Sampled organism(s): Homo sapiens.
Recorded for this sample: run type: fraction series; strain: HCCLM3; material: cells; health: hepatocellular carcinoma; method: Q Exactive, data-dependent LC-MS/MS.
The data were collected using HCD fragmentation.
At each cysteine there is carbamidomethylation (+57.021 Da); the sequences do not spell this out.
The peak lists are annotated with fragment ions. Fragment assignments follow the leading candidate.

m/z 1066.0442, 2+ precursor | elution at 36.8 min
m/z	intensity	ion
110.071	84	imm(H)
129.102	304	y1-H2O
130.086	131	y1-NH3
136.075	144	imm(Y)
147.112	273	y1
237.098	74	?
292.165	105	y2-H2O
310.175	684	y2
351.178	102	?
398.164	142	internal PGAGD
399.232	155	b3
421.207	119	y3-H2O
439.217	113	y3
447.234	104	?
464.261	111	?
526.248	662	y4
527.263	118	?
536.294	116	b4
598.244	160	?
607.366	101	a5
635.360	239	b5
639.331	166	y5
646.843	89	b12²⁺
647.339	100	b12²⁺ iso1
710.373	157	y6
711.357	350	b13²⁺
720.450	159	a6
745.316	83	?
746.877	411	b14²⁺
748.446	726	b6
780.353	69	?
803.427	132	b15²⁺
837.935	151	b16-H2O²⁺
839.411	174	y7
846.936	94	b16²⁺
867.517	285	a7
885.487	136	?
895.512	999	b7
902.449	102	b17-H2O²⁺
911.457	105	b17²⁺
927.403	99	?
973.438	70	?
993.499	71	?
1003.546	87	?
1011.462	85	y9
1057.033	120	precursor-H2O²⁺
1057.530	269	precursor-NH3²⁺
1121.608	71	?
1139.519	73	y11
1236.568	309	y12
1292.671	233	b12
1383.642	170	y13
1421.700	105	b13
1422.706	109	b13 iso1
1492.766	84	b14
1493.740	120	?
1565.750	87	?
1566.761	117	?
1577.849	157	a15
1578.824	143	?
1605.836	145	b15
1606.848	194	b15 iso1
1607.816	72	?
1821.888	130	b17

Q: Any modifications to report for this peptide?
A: Modifications to report: none.

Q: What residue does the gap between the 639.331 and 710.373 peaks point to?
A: gap=71.042; residue=alanine (A); residue mass=71.037

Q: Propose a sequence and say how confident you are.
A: RLEHVIFPGAGDEAISEYK
ID confidence: secure

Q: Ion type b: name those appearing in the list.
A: b3, b4, b5, b6, b7, b12, b13, b14, b15, b16 and b17.